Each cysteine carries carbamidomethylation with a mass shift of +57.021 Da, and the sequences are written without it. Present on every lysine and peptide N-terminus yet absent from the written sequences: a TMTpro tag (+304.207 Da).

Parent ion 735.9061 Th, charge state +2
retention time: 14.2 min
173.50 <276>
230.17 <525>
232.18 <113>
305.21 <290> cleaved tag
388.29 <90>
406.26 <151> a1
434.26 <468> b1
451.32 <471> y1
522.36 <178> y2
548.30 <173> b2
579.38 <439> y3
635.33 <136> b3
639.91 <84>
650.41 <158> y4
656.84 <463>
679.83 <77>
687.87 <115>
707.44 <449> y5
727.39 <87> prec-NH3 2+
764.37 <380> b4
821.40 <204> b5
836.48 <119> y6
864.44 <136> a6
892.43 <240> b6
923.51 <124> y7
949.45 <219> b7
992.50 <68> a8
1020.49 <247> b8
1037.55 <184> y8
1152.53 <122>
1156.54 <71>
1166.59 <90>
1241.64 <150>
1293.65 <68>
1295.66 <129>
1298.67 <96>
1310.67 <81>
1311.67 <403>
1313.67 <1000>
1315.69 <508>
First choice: ENSEGAGAK, probability 99%
Molecular formula: C49[13C]14H105N13[15N]4O22
Calculated monoisotopic mass: 1469.7971 Da
Precursor error: +0.4 ppm
Matched intensity: 52%
Bonds covered: 8 of 8
Organism: Rattus norvegicus
Neutral mass: 1469.798 Da
Order taken from the database: none

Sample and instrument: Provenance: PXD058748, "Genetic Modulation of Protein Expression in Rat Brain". Species: Rattus norvegicus. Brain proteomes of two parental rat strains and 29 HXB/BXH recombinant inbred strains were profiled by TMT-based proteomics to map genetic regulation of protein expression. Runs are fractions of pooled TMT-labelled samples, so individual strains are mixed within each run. Protease: trypsin. Acquisition: HCD on Orbitrap Fusion.